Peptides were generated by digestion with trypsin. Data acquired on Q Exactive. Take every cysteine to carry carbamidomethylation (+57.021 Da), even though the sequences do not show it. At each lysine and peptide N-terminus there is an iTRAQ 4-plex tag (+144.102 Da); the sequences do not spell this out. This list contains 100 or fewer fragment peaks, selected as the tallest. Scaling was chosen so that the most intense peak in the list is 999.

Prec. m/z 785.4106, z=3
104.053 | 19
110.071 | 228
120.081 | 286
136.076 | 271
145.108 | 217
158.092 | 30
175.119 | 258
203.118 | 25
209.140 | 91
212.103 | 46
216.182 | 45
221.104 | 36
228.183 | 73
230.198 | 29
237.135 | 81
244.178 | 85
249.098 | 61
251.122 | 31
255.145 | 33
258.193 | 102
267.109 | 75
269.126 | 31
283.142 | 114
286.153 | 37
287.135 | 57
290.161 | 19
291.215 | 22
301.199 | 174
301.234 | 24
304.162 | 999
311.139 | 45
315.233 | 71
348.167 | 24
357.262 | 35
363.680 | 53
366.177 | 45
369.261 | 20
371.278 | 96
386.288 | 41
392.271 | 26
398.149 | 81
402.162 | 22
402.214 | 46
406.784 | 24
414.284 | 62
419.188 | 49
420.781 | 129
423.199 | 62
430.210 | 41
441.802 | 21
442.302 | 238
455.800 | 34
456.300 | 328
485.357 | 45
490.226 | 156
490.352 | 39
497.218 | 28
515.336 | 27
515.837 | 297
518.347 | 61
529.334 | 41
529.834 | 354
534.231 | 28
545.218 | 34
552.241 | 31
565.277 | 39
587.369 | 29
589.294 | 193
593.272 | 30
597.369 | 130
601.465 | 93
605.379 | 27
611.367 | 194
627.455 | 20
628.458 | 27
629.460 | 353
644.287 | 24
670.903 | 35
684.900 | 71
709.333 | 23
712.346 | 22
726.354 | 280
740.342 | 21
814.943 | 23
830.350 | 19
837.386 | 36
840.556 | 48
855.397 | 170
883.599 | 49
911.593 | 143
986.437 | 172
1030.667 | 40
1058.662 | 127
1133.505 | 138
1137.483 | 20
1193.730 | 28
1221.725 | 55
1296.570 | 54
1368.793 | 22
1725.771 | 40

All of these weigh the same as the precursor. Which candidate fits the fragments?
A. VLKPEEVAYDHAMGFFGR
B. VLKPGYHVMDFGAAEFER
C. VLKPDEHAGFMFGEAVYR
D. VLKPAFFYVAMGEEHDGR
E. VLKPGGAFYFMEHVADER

E, VLKPGGAFYFMEHVADER.

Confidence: almost certain, 99%
Peak labels:
304.162  y2
529.834  b8^2
629.460  b3
456.300  b7^2
120.081  imm. F
726.354  y6
136.076  imm. Y
175.119  y1
110.071  imm. H
145.108  whole tag
611.367  b9^2
589.294  y5
986.437  y8
855.397  y7
490.226  y4
911.593  b7
1133.505  y9
420.781  b6^2
1058.662  b8
283.142  PGGA internal
601.465  a3
209.140  HV-CO internal
244.178  b1
237.135  HV internal
398.149  MEH internal
267.109  EH internal
684.900  b10^2
315.233  b3^2
423.199  HVAD internal
249.098  EH-H2O internal
287.135  y2-NH3
1221.725  b9
1296.570  y10
363.680  y6^2
419.188  y3
883.599  a7
840.556  b6
212.103  PGG internal
216.182  a1
366.177  EHV internal
311.139  FY internal
386.288  LK internal
430.210  PGGAF internal
1725.771  y15
1030.667  a8
286.153  y2-H2O
837.386  y7-H2O
357.262  b2
545.218  FMEH internal
593.272  PGGAFY internal
158.092  y1-NH3
497.218  MEHV internal
1193.730  a9
392.271  b5^2
348.167  EHV-H2O internal
814.943  b12^2
709.333  y6-NH3
1368.793  b10
402.162  y3-NH3
104.053  imm. M